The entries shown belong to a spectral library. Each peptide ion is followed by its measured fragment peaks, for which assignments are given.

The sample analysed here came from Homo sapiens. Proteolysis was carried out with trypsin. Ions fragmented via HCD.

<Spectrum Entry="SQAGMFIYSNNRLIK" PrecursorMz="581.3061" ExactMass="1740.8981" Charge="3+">
<masses>120.08 129.10 130.09 136.08 143.12 147.11 164.03 181.06 188.10 198.09 199.07 215.08 216.10 216.12 233.16 251.12 260.11 260.20 261.16 270.11 276.13 279.11 287.14 295.14 327.13 336.14 371.14 379.18 407.17 492.26 504.28 517.29 546.29 559.95 560.28 560.82 626.43 634.36 648.37 699.87 706.48 728.39 728.89 748.37 757.48 763.91 764.41 785.93 819.42 819.93 827.48 844.50 861.45 879.47 990.54 991.53 992.55 1007.56 1120.65 1122.62 1267.70 1268.68 1380.72 1381.70</masses>
<heights>269 111 117 140 37 243 107 382 43 47 183 43 943 35 122 35 240 88 40 36 35 37 136 146 33 168 84 158 189 77 185 34 101 82 125 169 38 354 75 141 40 361 364 84 135 926 1000 47 114 244 47 431 94 39 81 78 36 882 286 44 128 45 78 81</heights>
<ann>"immonium F" "y1-H2O" "y1-NH3" "immonium Y" "" "y1" "" "" "a2" "b2-H2O" "b2-NH3" "" "b2" "" "internal-FI-CO" "internal-MF-CO" "internal-AGM" "y2" "internal-FI" "b3-NH3" "" "internal-MF" "b3" "" "b4-NH3" "internal-GMF" "" "" "internal-AGMF" "" "y8²⁺" "" "" "" "" "y9²⁺" "" "y10²⁺" "" "y11²⁺" "" "y12²⁺" "y12²⁺ isotope" "" "" "y13²⁺" "y13²⁺ isotope" "" "y14-NH3²⁺" "" "" "y7" "" "" "y8-NH3" "" "" "y8" "y9" "" "y10" "" "" ""</ann>
</Spectrum>
Probability correct: 0.99

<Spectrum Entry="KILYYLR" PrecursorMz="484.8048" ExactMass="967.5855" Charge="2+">
<masses>110.07 120.08 129.10 136.08 147.11 158.09 174.07 175.12 185.17 197.17 199.18 213.16 214.19 224.18 225.16 227.18 237.13 241.07 242.19 249.16 267.12 267.15 271.18 277.16 288.21 295.15 337.26 338.25 348.17 355.27 434.24 440.22 451.27 453.98 476.29 510.78 530.26 553.31 567.32 576.26 597.31 610.36 614.34 642.41 658.30 675.33 698.35 703.42 727.42 757.43 822.39 840.51 850.48</masses>
<heights>11 246 572 48 33 12 21 125 47 183 19 29 26 44 49 10 11 26 37 28 12 162 30 43 22 63 34 11 47 10 31 22 83 11 46 64 16 11 35 119 18 52 293 19 20 156 20 10 1000 33 39 487 50</heights>
<ann>"" "" "" "immonium Y" "" "y1-NH3" "" "y1" "" "" "internal-IL-CO" "" "a2" "b2-H2O" "b2-NH3" "internal-IL" "" "" "b2" "internal-LY-CO" "" "" "y2-NH3" "internal-LY" "y2" "" "b3-H2O" "b3-NH3" "" "b3" "y3-NH3" "internal-LYY" "y3" "" "precursor-NH3²⁺" "" "" "internal-ILYY" "" "" "y4-NH3" "" "y4" "" "" "" "" "" "y5" "" "" "y6" ""</ann>
</Spectrum>
Probability correct: 0.99

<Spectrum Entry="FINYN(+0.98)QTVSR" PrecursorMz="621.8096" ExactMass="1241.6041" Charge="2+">
<masses>110.07 120.08 120.09 129.10 130.09 136.08 147.11 150.07 158.09 167.09 175.12 195.09 197.13 201.12 209.14 228.13 233.17 237.14 249.16 250.12 258.14 261.16 262.15 281.14 288.20 309.13 359.24 361.22 369.22 375.20 380.20 408.20 462.27 466.28 479.24 482.31 522.30 563.33 572.32 573.30 580.28 590.33 607.29 619.29 635.39 651.32 660.38 705.35 747.42 763.45 769.39 814.39 823.39 834.49 868.42 869.41 878.40 933.55 952.43 963.43 965.44 982.46 993.43 1115.50</masses>
<heights>189 809 29 257 70 215 101 105 52 54 317 46 28 49 71 66 1000 94 30 140 63 173 115 263 251 352 29 47 132 104 277 182 94 70 49 65 71 96 88 99 58 459 59 65 98 114 58 412 70 161 28 72 75 623 252 114 45 293 113 27 163 945 50 78</heights>
<ann>"" "immonium F" "" "" "" "immonium Y" "" "" "y1-NH3" "" "y1" "" "" "internal-TV" "" "internal-IN" "a2" "" "" "" "" "b2" "y2" "" "" "" "" "y3" "" "b3" "" "" "y4" "" "" "" "" "" "y5-H2O" "y5-NH3" "" "y5" "" "" "" "" "" "y6" "" "" "" "" "" "" "y7" "" "" "" "" "" "y8-NH3" "y8" "" ""</ann>
</Spectrum>
Probability correct: 0.99

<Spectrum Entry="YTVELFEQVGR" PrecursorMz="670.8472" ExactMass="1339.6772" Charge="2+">
<masses>110.07 120.08 129.10 136.08 147.11 159.08 169.13 173.13 175.12 183.11 187.11 192.10 197.13 199.18 201.12 215.14 217.14 229.12 232.14 237.12 245.13 247.11 265.12 284.01 310.21 313.03 330.17 331.21 346.18 360.16 361.03 362.16 457.21 459.27 475.22 493.23 513.31 556.83 588.31 632.33 703.37 735.38 754.73 768.42 786.44 791.42 802.44 847.44 848.46 915.53 916.53 959.49 962.49 972.38 977.51 979.49 1076.57 1092.52 1094.51 1095.53 1096.51 1109.53 1170.72 1178.61</masses>
<heights>49 188 76 401 59 45 162 177 159 42 47 301 199 47 248 62 74 236 208 465 44 484 332 41 58 48 53 59 372 40 40 53 42 267 47 169 71 56 528 48 127 1000 45 46 46 49 147 163 992 77 155 57 57 44 958 77 792 51 69 74 74 43 55 69</heights>
<ann>"" "immonium F" "" "immonium Y" "" "" "" "internal-TV-CO" "y1" "internal-TV-H2O" "" "" "" "" "internal-TV" "" "" "internal-VE" "y2" "a2" "" "b2-H2O" "b2" "" "" "" "internal-TVE" "y3" "b3-H2O" "" "" "" "" "y4" "b4-H2O" "b4" "" "" "y5" "" "" "y6" "" "" "" "" "" "" "y7" "" "" "y8-H2O" "" "" "y8" "" "y9" "b9-NH3" "" "" "" "" "" ""</ann>
</Spectrum>
Probability correct: 0.99

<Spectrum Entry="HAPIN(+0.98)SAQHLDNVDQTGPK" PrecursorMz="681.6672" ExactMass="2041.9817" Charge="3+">
<masses>120.08 129.10 130.09 136.08 138.05 147.11 158.12 172.13 175.12 181.11 183.15 184.13 188.13 199.18 200.13 202.14 209.10 219.08 230.14 244.17 287.15 301.18 304.17 319.19 343.22 347.22 375.25 417.26 529.76 543.75 604.29 608.27 612.30 640.31 642.80 645.33 649.84 650.30 664.31 672.32 672.84 673.29 673.81 676.33 755.37 755.86 786.38 812.88 820.39 847.39 858.42 909.44 917.95 918.45 921.43 928.47 929.49 949.44 973.46 1057.52 1058.53 1059.52 1086.53 1223.59</masses>
<heights>79 332 224 133 80 142 1000 183 245 394 107 140 425 148 170 168 837 82 149 161 203 106 90 103 83 133 246 115 125 271 81 199 85 101 122 83 101 90 112 117 199 231 102 93 80 103 89 193 109 89 136 120 361 462 104 113 147 359 289 165 241 137 188 113</heights>
<ann>"" "y1-H2O" "y1-NH3" "" "" "y1" "" "" "" "a2" "" "" "" "" "" "" "b2" "" "" "y2" "" "y3" "" "" "" "" "" "" "" "" "" "" "y11²⁺" "" "" "y6" "" "b12²⁺" "" "" "" "" "" "y12²⁺" "y14²⁺" "y14²⁺ isotope" "" "y15²⁺" "b8" "" "y8" "y17-NH3²⁺" "y17²⁺" "y17²⁺ isotope" "" "" "" "" "y9" "" "" "" "y10" "y11"</ann>
</Spectrum>
Probability correct: 0.90
Alternatives: HAPINSAQ(+0.98)HLDNVDQTGPK, probability 0.10

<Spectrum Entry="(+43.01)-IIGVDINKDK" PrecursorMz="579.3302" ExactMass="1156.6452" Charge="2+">
<masses>102.06 104.05 110.07 120.08 129.10 130.09 136.08 141.10 143.12 147.11 157.10 169.10 171.08 171.11 175.12 199.07 199.18 201.12 207.11 216.10 221.45 225.16 226.12 227.18 240.13 243.15 244.17 251.15 257.16 262.14 270.18 272.12 278.15 284.20 327.20 351.18 351.68 385.21 390.23 400.25 416.23 436.22 444.74 471.25 479.21 501.29 504.28 564.29 586.28 592.28 617.36 732.39 734.38 739.36 742.37 747.39 806.42 831.46 832.45 870.47 871.47 888.48 1001.56 1183.59</masses>
<heights>61 39 204 112 1000 90 197 62 41 153 582 51 40 63 47 53 182 43 35 92 47 39 90 46 37 96 46 35 68 51 146 52 37 45 150 35 36 74 65 38 38 63 91 34 106 122 150 38 41 70 130 264 58 45 61 161 38 102 40 37 73 673 293 56</heights>
<ann>"" "" "" "" "a1" "y1-NH3" "" "" "internal-IG-CO" "y1" "b1" "" "" "internal-IG" "" "" "" "" "" "" "" "" "" "" "" "internal-NK" "" "" "" "y2" "b2" "internal-GVD" "" "" "b3" "" "" "internal-IGVD" "y3" "" "y7²⁺" "" "y8²⁺" "internal-DINK" "" "y9²⁺" "y4" "" "" "" "y5" "y6" "" "" "" "" "" "y7" "" "y8-H2O" "" "y8" "y9" ""</ann>
</Spectrum>
Probability correct: 0.99